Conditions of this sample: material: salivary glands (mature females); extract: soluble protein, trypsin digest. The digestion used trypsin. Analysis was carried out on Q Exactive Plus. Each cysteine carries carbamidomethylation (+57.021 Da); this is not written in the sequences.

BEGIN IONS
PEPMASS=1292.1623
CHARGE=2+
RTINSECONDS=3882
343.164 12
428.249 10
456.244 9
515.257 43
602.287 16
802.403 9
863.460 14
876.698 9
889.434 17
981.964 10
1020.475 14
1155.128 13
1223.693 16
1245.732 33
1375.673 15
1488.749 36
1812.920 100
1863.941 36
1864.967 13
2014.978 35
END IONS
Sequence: GIGDIISDPQVLQNLMSTLNPSDR, very likely
PTMs: none
Matched intensity: 52%
Cleavages seen: 8 of 23
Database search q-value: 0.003
Precursor neutral mass: 2582.310 Da
Ions assigned: 1812.920 y16, 1488.749 y13, 2014.978 y18, 889.434 y8, 1020.475 y9, 343.164 b4, 428.249 a5, 802.403 y7, 456.244 b5